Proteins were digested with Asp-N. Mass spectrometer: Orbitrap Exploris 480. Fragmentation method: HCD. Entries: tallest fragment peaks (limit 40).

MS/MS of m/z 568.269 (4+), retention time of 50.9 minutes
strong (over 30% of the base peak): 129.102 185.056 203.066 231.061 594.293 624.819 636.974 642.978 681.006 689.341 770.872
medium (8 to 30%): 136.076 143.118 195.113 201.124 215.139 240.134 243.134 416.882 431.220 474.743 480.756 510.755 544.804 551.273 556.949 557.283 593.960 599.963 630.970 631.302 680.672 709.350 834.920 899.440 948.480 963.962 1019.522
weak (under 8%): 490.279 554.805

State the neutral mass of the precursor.
M = (m/z − 1.00728) × 4 = 2269.047 Da.

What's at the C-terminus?
Arginine, i.e. R.

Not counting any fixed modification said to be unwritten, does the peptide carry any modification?
Yes, report carbamidomethylation on C9 and carbamidomethylation on C12.

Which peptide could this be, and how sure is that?
DDIEEKYEC[Carbamidomethyl]KVC[Carbamidomethyl]LERQR (confidence 99%)

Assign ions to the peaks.
136.076 = immonium Y, 203.066 = a2, 215.139 = internal-IE-28, 231.061 = b2, 243.134 = internal-IE, 416.882 = y9^3+, 431.220 = y6^2+, 480.756 = y7^2+, 510.755 = y15^4+, 544.804 = y8^2+, 556.949 = y12^3+, 557.283 = y12^3+ isotope, 599.963 = y13^3+, 624.819 = y9^2+, 642.978 = y14^3+, 680.672 = y15^3+, 681.006 = y15^3+ isotope, 689.341 = y10^2+, 770.872 = y11^2+, 834.920 = y12^2+, 899.440 = y13^2+, 963.962 = y14^2+